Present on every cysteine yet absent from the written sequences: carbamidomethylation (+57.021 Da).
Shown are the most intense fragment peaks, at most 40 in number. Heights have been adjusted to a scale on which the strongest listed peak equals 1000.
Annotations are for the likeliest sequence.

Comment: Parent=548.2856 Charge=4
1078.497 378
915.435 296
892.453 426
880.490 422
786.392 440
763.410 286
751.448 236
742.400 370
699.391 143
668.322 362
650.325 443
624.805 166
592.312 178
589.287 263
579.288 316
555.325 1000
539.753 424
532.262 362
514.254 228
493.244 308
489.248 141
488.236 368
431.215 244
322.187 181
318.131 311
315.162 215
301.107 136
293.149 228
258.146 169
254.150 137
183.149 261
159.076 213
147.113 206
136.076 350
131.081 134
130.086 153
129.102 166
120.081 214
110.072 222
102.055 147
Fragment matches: y7 (786.392), y9++ (539.753), y9 (1078.497), b6 (742.400), b4 (532.262), y12++ (668.322), immonium Y (136.076), b2 (318.131), y4 (493.244), y8 (915.435), y10++ (589.287), b3 (431.215), b4-H2O (514.254), immonium H (110.072), b5++ (315.162), SA internal (159.076), y1 (147.113), y5 (592.312), SAV internal (258.146), y1-H2O (129.102), y11++ (624.805), y1-NH3 (130.086), immonium E (102.055), SA-CO internal (131.081)
Leading candidate: [Carbamyl]-HHITPLLSAVYEGHVSCVK
Confidence: confident, 99%
Modifications: carbamylation on the N-terminus | Calculated mass: 2189.1052 Da | Mass error: +3.7 ppm | Backbone bonds with an ion: 14 of 18 | From protein: Myotrophin (MTPN, P58546) | Residues: 67-85 | Measured neutral mass: 2189.113 Da | Order not shown by the fragments: H1-H2, G13-H14, S16-V18

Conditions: The biological source of the sample is Homo sapiens. Conditions of this sample: material: cell line; strain: KURAMOCHI. Proteins were proteolysed with trypsin. Fragmentation was done with HCD.